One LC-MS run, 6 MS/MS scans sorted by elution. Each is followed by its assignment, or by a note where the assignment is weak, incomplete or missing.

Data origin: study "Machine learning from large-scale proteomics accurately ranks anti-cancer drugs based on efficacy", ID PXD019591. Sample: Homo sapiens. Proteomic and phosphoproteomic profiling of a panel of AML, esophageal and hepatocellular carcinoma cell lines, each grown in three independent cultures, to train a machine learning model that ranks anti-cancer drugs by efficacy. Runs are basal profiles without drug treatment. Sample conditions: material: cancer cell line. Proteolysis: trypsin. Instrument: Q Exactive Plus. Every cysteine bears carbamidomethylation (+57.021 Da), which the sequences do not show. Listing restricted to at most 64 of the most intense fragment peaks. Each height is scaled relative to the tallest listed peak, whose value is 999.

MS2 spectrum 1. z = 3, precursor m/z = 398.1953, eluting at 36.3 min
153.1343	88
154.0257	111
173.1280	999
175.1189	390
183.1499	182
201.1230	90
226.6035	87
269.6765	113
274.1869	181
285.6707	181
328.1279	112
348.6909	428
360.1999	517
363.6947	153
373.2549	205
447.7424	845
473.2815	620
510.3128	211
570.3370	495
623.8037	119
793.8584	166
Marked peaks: y1 = 175.1189, y2 = 274.1869, y3 = 373.2549, y4 = 510.3128, y6++ = 363.6947, b2 = 201.1230, y8-H3PO4++ = 447.7424, a2 = 173.1280
Top candidate: SIS(+79.97)VSEHVVR - 90%; SISVS(+79.97)EHVVR - 10%
Positional isomers that this scan does not fully resolve.

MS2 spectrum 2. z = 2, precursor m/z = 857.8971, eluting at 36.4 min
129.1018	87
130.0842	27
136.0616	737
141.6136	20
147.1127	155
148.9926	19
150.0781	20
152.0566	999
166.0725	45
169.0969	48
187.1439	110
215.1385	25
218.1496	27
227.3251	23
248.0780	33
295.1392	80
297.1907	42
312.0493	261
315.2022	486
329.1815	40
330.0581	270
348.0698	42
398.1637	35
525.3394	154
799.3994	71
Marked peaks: y1 = 147.1127, y2 = 218.1496, y3 = 315.2022, y1-H2O = 129.1018, y1-NH3 = 130.0842, y3-H2O = 297.1907
Top candidate: KS(+79.97)PPTTM(+15.99)LLPAS(+79.97)PAK - 40%; another sequence or form - 60%

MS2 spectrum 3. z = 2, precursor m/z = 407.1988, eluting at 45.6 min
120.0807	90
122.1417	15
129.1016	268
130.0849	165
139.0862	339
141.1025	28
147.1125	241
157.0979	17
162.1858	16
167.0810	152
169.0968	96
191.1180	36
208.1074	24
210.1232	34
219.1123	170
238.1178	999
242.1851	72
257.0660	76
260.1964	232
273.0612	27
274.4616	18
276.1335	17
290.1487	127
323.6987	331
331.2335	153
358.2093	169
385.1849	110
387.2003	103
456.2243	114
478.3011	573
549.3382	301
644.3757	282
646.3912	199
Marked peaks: y1 = 147.1125, y2 = 260.1964, y3 = 331.2335, y4 = 478.3011, y5 = 549.3382, y6 = 646.3912, y6++ = 323.6987, y1-H2O = 129.1016, y1-NH3 = 130.0849, y2-H2O = 242.1851, b2-H3PO4 = 167.0810, b3-H3PO4 = 238.1178, b4-H3PO4 = 385.1849, b5-H3PO4 = 456.2243, prec-H3PO4++ = 358.2093, int PA-CO = 141.1025, int PA = 169.0968, int AF-CO = 191.1180, int AF = 219.1123, int AFA = 290.1487, int PAFA = 387.2003, immonium F = 120.0807
Top candidate: S(+79.97)PAFALK - 99%

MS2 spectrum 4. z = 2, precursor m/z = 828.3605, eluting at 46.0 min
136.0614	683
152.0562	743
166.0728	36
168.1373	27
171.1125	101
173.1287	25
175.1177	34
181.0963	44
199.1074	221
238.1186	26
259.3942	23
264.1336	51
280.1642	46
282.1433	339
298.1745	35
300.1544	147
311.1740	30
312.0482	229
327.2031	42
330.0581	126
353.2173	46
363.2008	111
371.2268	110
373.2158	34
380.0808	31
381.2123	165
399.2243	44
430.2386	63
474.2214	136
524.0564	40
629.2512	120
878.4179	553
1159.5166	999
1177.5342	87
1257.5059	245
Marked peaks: y1 = 175.1177, y3 = 373.2158, y4 = 430.2386, y8 = 878.4179, y11 = 1257.5059, y11++ = 629.2512, b2 = 199.1074, b3 = 300.1544, b4 = 399.2243, y9-H3PO4++ = 474.2214, y11-H3PO4 = 1159.5166, b2-H2O = 181.0963, b3-H2O = 282.1433, b4-H2O = 381.2123, a2 = 171.1125, a4 = 371.2268, int PTV-H2O = 280.1642, int PTV = 298.1745
Top candidate: TPTVPDS(+79.97)PGYMGPTR - 99%

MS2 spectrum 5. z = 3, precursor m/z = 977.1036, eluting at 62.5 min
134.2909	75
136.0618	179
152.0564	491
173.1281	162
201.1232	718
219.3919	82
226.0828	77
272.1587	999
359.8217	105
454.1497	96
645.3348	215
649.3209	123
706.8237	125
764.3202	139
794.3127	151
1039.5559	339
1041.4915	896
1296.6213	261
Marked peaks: y5 = 645.3348, y9 = 1039.5559, b2 = 201.1232, b3 = 272.1587, y19-H3PO4++ = 1041.4915, a2 = 173.1281
Top candidate: SLAIPST(+79.97)PPNSPSHS(+79.97)PCPSPLPFEPR - 20%; SLAIPST(+79.97)PPNS(+79.97)PSHSPCPSPLPFEPR - 15%; SLAIPS(+79.97)TPPNSPSHS(+79.97)PCPSPLPFEPR - 10%; SLAIPS(+79.97)TPPNS(+79.97)PSHSPCPSPLPFEPR - 10%; another sequence or form - 45%
Positional isomers that this scan does not fully resolve.

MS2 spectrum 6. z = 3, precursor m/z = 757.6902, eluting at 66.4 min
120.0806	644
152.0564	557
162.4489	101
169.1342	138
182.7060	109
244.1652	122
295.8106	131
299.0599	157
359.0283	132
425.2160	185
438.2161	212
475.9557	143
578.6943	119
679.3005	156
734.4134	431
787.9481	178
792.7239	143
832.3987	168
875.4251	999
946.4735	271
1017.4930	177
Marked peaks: y2 = 244.1652, y6 = 679.3005, y8 = 875.4251, y8++ = 438.2161, y9 = 946.4735, y10 = 1017.4930, b7 = 832.3987, b4-H3PO4 = 425.2160, b7-H3PO4 = 734.4134, immonium F = 120.0806
Top candidate: NQS(+79.97)LPVIMGSFAAPVCTSSPK - 90%